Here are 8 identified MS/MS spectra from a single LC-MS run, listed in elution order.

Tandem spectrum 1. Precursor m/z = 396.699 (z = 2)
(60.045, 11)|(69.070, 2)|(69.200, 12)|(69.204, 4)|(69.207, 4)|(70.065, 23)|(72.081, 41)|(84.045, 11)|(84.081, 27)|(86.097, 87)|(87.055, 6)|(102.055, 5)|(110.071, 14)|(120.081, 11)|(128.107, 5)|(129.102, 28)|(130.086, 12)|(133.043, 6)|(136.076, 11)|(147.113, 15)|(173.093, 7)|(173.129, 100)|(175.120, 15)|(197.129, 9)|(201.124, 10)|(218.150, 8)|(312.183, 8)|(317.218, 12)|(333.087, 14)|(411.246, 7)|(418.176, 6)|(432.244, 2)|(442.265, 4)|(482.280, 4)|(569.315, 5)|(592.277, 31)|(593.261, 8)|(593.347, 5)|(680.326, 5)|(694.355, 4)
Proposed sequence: SIC[Carbamidomethyl]DGLK
Est. probability: 95%
Alternative assignments: none found
Modifications: carbamidomethylation on C3
Cleavages seen: 4 of 6
Measured neutral mass: 791.383 Da
Annotation: 60.045 a1 | 84.081 imm K-NH3 | 86.097 imm L/I | 129.102 y1-H2O | 130.086 y1-NH3 | 133.043 imm C(cam) | 147.113 y1 | 173.129 a2 | 201.124 b2 | 317.218 y3 | 333.087 internal-C[Carbamidomethyl]DG | 432.244 y4 | 592.277 y5

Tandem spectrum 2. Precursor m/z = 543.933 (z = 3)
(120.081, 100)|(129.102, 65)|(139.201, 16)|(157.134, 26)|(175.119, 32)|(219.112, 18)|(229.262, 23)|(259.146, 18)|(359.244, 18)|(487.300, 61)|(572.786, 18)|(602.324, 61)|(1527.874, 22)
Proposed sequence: KEDANQDNLDQALR
Est. probability: 90%
Alternative assignments: none found
Modifications: none
Cleavages seen: 4 of 13
Measured neutral mass: 1628.777 Da
Annotation: 175.119 y1 | 359.244 y3 | 487.300 y4 | 602.324 y5

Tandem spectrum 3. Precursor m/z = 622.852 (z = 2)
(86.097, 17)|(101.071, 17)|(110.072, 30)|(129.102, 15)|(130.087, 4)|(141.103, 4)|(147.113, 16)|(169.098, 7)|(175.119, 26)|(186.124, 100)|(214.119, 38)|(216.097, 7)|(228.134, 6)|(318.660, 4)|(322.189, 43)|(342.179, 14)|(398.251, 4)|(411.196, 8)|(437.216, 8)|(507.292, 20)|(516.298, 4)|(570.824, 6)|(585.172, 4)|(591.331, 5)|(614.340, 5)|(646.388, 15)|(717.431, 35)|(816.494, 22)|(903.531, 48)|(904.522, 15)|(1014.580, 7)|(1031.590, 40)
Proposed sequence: NVQSVATELKR
Est. probability: 99%
Alternative assignments: none found
Modifications: none
Cleavages seen: 6 of 10
Measured neutral mass: 1243.689 Da
Annotation: 86.097 imm L/I | 101.071 imm Q | 175.119 y1 | 186.124 a2 | 214.119 b2 | 216.097 internal-QS | 228.134 internal-VQ | 342.179 b3 | 411.196 b4-H2O | 507.292 y9-H2O^2 | 516.298 y9^2 | 614.340 p-NH3^2 | 646.388 y5 | 717.431 y6 | 816.494 y7 | 903.531 y8 | 1031.590 y9

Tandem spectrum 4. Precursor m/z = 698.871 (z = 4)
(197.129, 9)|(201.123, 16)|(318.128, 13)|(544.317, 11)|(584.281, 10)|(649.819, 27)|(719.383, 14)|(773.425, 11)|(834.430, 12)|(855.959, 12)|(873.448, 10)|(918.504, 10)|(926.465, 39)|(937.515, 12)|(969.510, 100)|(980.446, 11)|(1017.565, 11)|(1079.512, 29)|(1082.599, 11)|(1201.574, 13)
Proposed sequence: GVGPDKDHIYLQLHHLPAEQLQQR
Est. probability: 90%
Alternative assignments: none found
Modifications: none
Cleavages seen: 6 of 23
Measured neutral mass: 2791.455 Da
Annotation: 544.317 y4 | 855.959 y14^2 | 873.448 b23^3 | 937.515 y15^2 | 969.510 y8 | 1082.599 y9

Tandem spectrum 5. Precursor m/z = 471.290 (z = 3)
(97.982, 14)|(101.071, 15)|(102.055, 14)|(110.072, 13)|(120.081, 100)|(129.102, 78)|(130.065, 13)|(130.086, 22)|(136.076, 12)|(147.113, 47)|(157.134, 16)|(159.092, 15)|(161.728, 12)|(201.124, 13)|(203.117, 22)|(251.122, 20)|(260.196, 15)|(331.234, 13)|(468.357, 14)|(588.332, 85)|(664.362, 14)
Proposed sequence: KLLLEQVDAAALK
Est. probability: 90%
Alternative assignments: none found
Modifications: none
Cleavages seen: 5 of 12
Measured neutral mass: 1410.848 Da
Annotation: 101.071 imm Q | 102.055 imm E | 129.102 y1-H2O | 130.086 y1-NH3 | 147.113 y1 | 260.196 y2 | 331.234 y3 | 468.357 b4 | 588.332 y6

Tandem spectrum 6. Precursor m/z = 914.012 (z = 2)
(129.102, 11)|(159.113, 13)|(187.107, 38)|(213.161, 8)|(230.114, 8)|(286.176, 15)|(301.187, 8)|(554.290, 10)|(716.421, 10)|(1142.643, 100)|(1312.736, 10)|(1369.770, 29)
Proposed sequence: SVVATGGLPDTILLNSAAK
Est. probability: 90%
Alternative assignments: none found
Modifications: none
Cleavages seen: 6 of 18
Measured neutral mass: 1826.009 Da
Annotation: 129.102 y1-H2O | 159.113 a2 | 187.107 b2 | 230.114 internal-ATG | 286.176 b3 | 554.290 b7-H2O | 716.421 y7 | 1142.643 y11 | 1312.736 y13 | 1369.770 y14

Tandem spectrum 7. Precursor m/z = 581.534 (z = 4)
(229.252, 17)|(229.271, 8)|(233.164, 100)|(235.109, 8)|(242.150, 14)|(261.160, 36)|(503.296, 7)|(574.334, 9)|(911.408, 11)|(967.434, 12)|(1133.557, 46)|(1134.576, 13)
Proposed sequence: LFLQDFMTGHPEDAFAAERK
Est. probability: 90%
Alternative assignments: none found
Modifications: none
Cleavages seen: 5 of 19
Measured neutral mass: 2322.107 Da
Annotation: 233.164 a2 | 242.150 internal-LQ | 261.160 b2 | 503.296 y4 | 574.334 y5 | 911.408 y16^2 | 1133.557 y10

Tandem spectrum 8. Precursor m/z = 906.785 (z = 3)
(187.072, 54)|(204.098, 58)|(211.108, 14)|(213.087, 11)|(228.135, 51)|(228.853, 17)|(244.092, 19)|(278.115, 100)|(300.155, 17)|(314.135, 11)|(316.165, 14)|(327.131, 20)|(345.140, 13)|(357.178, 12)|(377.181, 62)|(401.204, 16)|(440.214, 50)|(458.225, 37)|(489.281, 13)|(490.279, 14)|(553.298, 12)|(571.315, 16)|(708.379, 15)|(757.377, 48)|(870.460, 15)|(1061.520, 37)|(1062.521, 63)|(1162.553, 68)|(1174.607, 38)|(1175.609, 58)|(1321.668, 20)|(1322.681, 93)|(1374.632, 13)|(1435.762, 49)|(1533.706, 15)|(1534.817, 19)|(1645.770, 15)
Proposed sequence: INETLADIPAFIAAHPDNQPDTGLNA
Est. probability: 90%
Alternative assignments: none found
Modifications: none
Cleavages seen: 7 of 25
Measured neutral mass: 2717.333 Da
Annotation: 187.072 y2-NH3 | 204.098 y2 | 211.108 b2-NH3 | 228.135 b2 | 300.155 y3-NH3 | 314.135 internal-PDT | 316.165 internal-PAF | 327.131 internal-PDN | 345.140 internal-NET | 357.178 b3 | 401.204 internal-TLAD | 440.214 b4-H2O | 458.225 b4 | 553.298 b5-H2O | 571.315 b5 | 757.377 b7 | 870.460 b8
Apparently also in the isolation window: YNVLFITDEVQSGLGR, charge 2, m/z 905.97; its peaks: 278.115 b2 | 377.181 b3 | 489.281 y5 | 1061.520 y10 | 1174.607 y11

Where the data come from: The sample comes from Caenorhabditis elegans. Sample details: material: whole animals, neuronal proteins labelled by TurboID; genotype: pan-neuronal pkc-1(A160E) gain of function; pan-neuronal TurboID; time: young adult; extract: streptavidin-enriched proteins, total peptides. Enzymatic digestion was performed using trypsin. Spectra were acquired by HCD fragmentation; the instrument was Q Exactive HF.